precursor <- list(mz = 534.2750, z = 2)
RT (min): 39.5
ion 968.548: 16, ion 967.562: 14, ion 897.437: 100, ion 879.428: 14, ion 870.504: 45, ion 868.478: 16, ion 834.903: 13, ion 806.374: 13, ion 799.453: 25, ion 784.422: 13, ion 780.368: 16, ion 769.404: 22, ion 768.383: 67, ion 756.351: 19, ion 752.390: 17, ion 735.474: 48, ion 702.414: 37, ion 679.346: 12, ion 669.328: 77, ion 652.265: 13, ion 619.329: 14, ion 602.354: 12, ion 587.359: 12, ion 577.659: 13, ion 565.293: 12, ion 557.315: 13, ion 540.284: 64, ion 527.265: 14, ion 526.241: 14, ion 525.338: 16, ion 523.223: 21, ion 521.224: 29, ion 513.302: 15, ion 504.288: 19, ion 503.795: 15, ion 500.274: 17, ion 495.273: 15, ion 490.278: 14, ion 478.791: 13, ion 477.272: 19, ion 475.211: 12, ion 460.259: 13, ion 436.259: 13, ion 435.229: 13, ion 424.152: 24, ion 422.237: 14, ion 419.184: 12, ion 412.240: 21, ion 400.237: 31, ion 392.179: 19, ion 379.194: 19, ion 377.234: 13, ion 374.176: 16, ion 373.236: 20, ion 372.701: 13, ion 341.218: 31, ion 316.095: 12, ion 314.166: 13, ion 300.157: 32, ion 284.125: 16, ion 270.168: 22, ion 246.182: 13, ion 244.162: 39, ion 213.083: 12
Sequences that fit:
- GIEVEYMVK (prob. 0.99)
Mods: none
Molecular formula: C48H78N10O15S
Mass error: -1.3 ppm
Share of listed intensity explained: 33%
Bonds covered: 5 of 8
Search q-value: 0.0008
Assignments:
246.182 y2
300.157 b3
392.179 VEY internal
424.152 EYM internal
521.224 EVEY internal
523.223 VEYM internal
540.284 y4
669.328 y5
768.383 y6
879.428 y7-H2O
897.437 y7

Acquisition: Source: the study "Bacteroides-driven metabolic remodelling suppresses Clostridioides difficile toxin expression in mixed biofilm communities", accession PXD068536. Sample organism: Phocaeicola dorei CL02T00C15. enzyme=trypsin. Mass spectrometer: timsTOF Pro.